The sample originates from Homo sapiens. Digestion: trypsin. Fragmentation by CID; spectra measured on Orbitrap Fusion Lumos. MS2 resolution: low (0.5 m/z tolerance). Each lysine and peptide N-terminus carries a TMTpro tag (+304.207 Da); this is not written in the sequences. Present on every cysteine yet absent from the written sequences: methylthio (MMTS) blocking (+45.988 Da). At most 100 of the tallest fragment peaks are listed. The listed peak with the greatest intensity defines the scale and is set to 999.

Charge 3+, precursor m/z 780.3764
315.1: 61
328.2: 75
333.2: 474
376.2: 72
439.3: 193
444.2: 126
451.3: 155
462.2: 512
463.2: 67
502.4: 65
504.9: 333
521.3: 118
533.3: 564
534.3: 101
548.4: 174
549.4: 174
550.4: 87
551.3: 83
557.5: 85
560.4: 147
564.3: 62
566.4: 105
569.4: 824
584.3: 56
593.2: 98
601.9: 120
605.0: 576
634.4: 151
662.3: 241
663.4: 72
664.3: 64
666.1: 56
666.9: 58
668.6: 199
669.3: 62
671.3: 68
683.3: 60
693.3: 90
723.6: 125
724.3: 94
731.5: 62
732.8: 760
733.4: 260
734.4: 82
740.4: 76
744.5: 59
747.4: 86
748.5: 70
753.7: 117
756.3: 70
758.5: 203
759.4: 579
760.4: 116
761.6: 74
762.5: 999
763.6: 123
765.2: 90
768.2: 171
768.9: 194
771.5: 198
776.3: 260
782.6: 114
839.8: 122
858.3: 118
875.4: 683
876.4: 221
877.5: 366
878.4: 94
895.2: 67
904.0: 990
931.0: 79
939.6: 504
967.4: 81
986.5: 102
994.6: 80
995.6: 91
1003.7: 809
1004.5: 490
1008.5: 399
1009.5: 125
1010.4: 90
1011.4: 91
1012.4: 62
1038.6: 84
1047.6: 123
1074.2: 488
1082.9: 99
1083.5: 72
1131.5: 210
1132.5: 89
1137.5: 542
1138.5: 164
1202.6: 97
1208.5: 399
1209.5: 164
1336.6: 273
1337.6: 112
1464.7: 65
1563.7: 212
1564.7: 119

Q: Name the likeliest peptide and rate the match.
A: SELQDMEAQQVNEAESAR
Match confidence: firm, 99%

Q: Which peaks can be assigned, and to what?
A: 333.2 y3+ +SAR | 462.2 y4+ +E | 533.3 y5+ +A | 662.3 y6+ +E | 776.3 y7+ +N | 875.4 y8+ +V | 502.4 y9++ +Q | 1131.5 y10+ +Q | 566.4 y10++ | 1202.6 y11+ +A | 601.9 y11++ | 521.3 b2+ +SE | 634.4 b3+ +L | 762.5 b4+ +Q | 877.5 b5+ +D | 1008.5 b6+ +M | 504.9 b6++ | 1137.5 b7+ +E | 569.4 b7++ | 1208.5 b8+ +A | 605.0 b8++ | 1336.6 b9+ +Q | 669.3 b9++ | 1464.7 b10+ +Q | 732.8 b10++ | 1563.7 b11+ +V | 782.6 b11++ | 904.0 b13++ +NE | 939.6 b14++ +A | 1047.6 b16++ +ES | 1082.9 b17++ +A | 315.1 y3-H2O+ | 444.2 y4-H2O+ | 986.5 y9-NH3+ | 744.5 b4-H2O+ | 1038.6 b16-H2O++ | 1074.2 b17-H2O++ | 1003.7 y9+ or b15++ | 463.2 y4+ M+1 | 534.3 y5+ M+1 | 663.4 y6+ M+1 | 763.6 b4+ M+1 | 876.4 y8+ M+1 | 878.4 b5+ M+1 | 1009.5 b6+ M+1 | 1132.5 y10+ M+1 | 1138.5 b7+ M+1 | 1209.5 b8+ M+1 | 1337.6 b9+ M+1 | 1564.7 b11+ M+1

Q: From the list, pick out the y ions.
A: y3, y4, y5, y6, y7, y8, y9, y10 and y11.

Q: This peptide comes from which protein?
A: Golgin subfamily A member 5 (GOLGA5, Q8TBA6), residues 494 to 511.

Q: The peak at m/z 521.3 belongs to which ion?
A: m/z 521.3 is b2+: the first 2 residues (SE), charge 1+.

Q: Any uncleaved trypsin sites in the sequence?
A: None.